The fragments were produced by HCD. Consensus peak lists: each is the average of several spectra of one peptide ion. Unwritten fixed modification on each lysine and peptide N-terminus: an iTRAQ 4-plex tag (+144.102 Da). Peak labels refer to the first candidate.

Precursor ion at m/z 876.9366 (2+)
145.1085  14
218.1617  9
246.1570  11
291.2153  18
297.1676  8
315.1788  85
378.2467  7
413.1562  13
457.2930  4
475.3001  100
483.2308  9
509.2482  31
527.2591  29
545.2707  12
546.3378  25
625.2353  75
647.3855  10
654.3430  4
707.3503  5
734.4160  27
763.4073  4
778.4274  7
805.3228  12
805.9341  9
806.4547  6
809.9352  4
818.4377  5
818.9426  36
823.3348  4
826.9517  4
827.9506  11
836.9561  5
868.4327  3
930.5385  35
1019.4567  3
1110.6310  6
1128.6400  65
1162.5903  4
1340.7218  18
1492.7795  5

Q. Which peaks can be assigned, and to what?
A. y1 291.2153 | y2 378.2467 | y3 475.3001 | y4 546.3378 | y5 647.3855 | y6 734.4160 | y8 930.5385 | y10 1128.6400 | y12 1340.7218 | b1 246.1570 | b2 413.1562 | b4 625.2353 | b6 823.3348 | b8 1019.4567 | y3-H2O 457.2930 | y10-H2O 1110.6310 | b2-H3PO4 315.1788 | b4-H3PO4 527.2591 | b6-H2O 805.3228 | a1 218.1617 | prec-H3PO4²⁺ 827.9506 | cleaved tag 145.1085

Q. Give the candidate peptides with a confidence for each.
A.
#1 TS(ph)PDPTPVSTAPSK - secure

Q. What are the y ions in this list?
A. y1, y2, y3, y4, y5, y6, y8, y10 and y12.

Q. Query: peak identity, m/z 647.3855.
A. For m/z 647.3855, the assignment is y5: the last 5 residues (TAPSK), charge 1+.

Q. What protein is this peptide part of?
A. Nuclear factor of activated T-cells, cytoplasmic 2 (Nfatc2, Q60591), residues 327 to 340.

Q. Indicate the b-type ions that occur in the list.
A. b1, b2, b4, b6 and b8.